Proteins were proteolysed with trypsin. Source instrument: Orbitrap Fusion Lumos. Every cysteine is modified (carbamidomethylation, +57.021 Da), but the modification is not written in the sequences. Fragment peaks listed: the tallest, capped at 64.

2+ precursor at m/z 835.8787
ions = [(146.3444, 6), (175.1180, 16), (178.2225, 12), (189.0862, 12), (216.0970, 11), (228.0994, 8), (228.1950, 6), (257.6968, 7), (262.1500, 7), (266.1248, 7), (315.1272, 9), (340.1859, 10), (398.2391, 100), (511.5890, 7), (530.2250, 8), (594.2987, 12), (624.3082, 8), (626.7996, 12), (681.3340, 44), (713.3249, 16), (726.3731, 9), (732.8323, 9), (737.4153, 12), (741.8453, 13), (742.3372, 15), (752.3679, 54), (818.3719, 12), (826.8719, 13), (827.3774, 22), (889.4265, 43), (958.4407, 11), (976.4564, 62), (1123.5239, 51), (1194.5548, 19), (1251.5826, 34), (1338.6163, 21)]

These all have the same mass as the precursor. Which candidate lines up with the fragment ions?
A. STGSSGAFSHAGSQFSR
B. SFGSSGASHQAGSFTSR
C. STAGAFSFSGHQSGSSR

Selected: A, STGSSGAFSHAGSQFSR. Matched b and y fragment ions: 14 for A, 2 for B and 4 for C.

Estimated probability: 99%
Ion assignments: y_9 at 976.4564; y_7 at 752.3679; y_10 at 1123.5239; y_6 at 681.3340; y_8 at 889.4265; y_12 at 1251.5826; parent-H2O^2 iso1 at 827.3774; y_13 at 1338.6163; y_11 at 1194.5548; y_14^2 at 713.3249; y_1 at 175.1180; y_15^2 at 741.8453; parent-H2O^2 at 826.8719; b_2 at 189.0862; internal SQ at 216.0970; y_9-H2O at 958.4407; y_15-H2O^2 at 732.8323; b_4-H2O at 315.1272; y_5 at 624.3082; b_3-H2O at 228.0994; b_7-H2O at 530.2250; y_2 at 262.1500; internal HAG at 266.1248